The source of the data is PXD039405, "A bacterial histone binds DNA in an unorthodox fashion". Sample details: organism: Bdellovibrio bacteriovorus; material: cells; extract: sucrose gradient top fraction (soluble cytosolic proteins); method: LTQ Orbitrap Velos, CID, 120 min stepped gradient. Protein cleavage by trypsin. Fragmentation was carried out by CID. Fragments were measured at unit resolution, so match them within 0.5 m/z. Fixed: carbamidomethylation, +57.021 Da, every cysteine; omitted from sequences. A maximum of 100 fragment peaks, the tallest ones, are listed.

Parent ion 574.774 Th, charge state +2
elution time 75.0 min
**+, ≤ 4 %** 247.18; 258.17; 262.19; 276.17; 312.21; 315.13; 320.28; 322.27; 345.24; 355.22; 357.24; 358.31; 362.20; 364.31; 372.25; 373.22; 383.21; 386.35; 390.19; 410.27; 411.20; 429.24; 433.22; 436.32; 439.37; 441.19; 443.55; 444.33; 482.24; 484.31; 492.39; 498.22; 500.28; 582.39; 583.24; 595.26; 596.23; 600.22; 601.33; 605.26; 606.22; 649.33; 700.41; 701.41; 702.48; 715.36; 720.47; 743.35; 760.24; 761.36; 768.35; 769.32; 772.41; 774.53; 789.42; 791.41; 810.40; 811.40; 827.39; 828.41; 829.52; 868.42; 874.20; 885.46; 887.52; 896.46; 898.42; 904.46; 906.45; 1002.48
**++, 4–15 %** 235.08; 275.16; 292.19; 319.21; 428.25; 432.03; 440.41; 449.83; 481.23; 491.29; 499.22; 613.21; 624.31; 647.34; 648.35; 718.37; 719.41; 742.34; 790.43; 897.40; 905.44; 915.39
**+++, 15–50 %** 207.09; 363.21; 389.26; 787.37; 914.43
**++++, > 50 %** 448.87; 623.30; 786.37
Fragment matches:
207.09: a2
235.08: b2
258.17: y2-NH3
275.16: y2
363.21: b3
364.31: b3 13C
389.26: y3
390.19: y3 13C
448.87: y7-H2O(2+)
498.22: a4
595.26: b5-H2O
605.26: y5-H2O
613.21: b5
623.30: y5
624.31: y5 13C
742.34: b6-H2O
760.24: b6
761.36: b6 13C
768.35: y6-H2O
769.32: y6-NH3
786.37: y6
787.37: y6 13C
897.40: y7-NH3
898.42: y7-NH3 13C
914.43: y7
915.39: y7 13C
ID: SFQYSFNQK
Estimated confidence: secure, 99%
Calculated mass: 1147.5298 Da
Explained intensity: 65%
Bond coverage: 6 of 8
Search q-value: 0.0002
From protein: STAS domain-containing protein (B9G79_11720, A0A1Z3NDG0)
Measured neutral mass: 1147.533 Da